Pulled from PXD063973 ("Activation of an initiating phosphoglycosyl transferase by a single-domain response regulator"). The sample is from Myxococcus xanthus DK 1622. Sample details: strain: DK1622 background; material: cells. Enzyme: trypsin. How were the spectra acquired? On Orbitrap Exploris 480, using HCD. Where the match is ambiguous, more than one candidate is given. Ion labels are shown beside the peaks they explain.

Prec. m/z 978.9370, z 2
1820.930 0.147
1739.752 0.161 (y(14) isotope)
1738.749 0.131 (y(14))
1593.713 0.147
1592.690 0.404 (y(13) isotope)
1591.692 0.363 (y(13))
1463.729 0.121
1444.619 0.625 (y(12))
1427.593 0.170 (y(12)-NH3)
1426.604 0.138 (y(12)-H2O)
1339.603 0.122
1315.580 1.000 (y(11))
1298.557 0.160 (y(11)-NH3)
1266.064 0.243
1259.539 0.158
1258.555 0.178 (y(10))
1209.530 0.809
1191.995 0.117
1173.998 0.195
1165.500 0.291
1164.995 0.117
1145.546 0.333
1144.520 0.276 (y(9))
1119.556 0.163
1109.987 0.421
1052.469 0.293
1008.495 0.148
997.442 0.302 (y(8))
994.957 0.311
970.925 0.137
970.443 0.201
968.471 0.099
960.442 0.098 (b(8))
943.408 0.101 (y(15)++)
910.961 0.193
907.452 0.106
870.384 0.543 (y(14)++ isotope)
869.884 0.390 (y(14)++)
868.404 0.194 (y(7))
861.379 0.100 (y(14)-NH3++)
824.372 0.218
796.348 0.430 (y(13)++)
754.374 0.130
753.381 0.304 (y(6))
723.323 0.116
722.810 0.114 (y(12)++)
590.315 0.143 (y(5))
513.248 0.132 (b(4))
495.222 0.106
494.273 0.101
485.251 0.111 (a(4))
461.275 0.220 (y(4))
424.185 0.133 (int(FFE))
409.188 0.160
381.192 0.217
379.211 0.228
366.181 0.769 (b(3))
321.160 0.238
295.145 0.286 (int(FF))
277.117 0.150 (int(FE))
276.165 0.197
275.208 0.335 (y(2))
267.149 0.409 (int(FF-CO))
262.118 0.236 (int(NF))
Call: AFFFEGNFEDYEADKK
Assignment confidence: 99%
Chemical formula: C92H121N19O29
Matched intensity: 58%
Bonds covered: 13 of 15
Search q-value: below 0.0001
Organism: Myxococcus xanthus
Order not shown by the fragments: A13-D14